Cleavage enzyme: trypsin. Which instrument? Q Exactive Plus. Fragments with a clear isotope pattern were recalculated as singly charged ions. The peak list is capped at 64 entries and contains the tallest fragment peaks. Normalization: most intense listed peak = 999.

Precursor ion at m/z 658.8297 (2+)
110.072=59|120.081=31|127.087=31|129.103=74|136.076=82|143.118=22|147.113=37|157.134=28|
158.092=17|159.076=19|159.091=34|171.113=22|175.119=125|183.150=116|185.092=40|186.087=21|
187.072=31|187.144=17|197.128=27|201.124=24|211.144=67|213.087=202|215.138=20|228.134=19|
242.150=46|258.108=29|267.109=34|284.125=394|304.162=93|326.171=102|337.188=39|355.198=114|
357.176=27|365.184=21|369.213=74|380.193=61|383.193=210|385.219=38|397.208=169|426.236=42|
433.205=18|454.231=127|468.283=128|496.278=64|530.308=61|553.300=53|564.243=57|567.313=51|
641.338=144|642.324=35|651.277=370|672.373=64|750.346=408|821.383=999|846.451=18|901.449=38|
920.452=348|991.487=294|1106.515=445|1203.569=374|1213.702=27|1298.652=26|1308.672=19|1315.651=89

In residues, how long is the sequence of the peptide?
It has 12 residues.

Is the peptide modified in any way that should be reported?
The answer is no.

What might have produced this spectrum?
LPDAVAVSMEER
Estimated probability: 99%

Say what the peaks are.
143.118 -> internal-AV-CO | 158.092 -> y1-NH3+ | 159.076 -> internal-DA-CO | 171.113 -> internal-AV | 175.119 -> y1+ | 183.150 -> a2+ | 185.092 -> internal-PD-CO | 187.072 -> internal-DA | 211.144 -> b2+ | 213.087 -> internal-PD | 242.150 -> internal-AVA | 284.125 -> internal-PDA | 304.162 -> y2+ | 326.171 -> b3+ | 357.176 -> internal-DAVA | 369.213 -> a4+ | 383.193 -> internal-PDAV | 397.208 -> b4+ | 433.205 -> y3+ | 454.231 -> internal-PDAVA | 468.283 -> a5+ | 496.278 -> b5+ | 553.300 -> internal-PDAVAV | 564.243 -> y4+ | 567.313 -> b6+ | 651.277 -> y5+ | 750.346 -> y6+ | 821.383 -> y7+ | 920.452 -> y8+ | 991.487 -> y9+ | 1106.515 -> y10+ | 1203.569 -> y11+

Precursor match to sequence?
Referenced to the computed m/z of 658.8294, the error is +0.5 ppm.